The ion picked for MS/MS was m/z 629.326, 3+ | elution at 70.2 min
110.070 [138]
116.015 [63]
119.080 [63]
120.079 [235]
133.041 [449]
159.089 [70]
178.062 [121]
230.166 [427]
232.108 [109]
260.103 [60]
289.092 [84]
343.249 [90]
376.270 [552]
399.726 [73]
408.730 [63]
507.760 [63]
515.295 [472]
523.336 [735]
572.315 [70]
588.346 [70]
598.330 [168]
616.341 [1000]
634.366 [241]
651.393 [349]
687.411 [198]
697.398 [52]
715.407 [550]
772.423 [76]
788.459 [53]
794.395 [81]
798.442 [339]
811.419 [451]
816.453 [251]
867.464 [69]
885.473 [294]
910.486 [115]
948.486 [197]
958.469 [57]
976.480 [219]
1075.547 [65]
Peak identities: 376.270 y1; 523.336 y2; 651.393 y3; 811.419 y4; 910.486 y5; 343.249 b1; 515.295 b3; 616.341 b4; 715.407 b5; 816.453 b6; 976.480 b7; 1075.547 b8; 634.366 y3-NH3; 794.395 y4-NH3; 598.330 b4-H2O; 697.398 b5-H2O; 798.442 b6-H2O; 958.469 b7-H2O; 588.346 a4; 687.411 a5; 788.459 a6; 948.486 a7; 232.108 int. C[Carbamidomethyl]V-CO; 260.103 int. C[Carbamidomethyl]V; 289.092 int. C[Carbamidomethyl]Q; 120.079 imm. F; 133.041 imm. C(cam); 230.166 whole tag
Call: [TMT6plex]-IGDTVTC[Carbamidomethyl]VC[Carbamidomethyl]QFK[TMT6plex] (99%)
PTMs: a TMT 6/10/11-plex tag on the N-terminus, carbamidomethylation on C7, carbamidomethylation on C9 and a TMT 6/10/11-plex tag on K12; Formula: C76[13C]8H138N18[15N]2O24S2; Theoretical neutral mass: 1884.9843 Da; Share of listed intensity explained: 87%; Source protein: Tomoregulin-2 (Tmeff2, Q9QYM9); Stretches of unproven order: G2-D3

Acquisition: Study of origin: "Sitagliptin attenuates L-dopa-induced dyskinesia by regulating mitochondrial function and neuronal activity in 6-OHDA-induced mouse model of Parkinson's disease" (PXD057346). Source organism: Mus musculus. Sample conditions: run type: fraction series; material: striatum; mixed conditions: vehicle + L-dopa and sitagliptin + L-dopa; fraction: fraction 09. The digestion used trypsin. The instrument was Orbitrap Exploris 240, and the fragmentation method was HCD.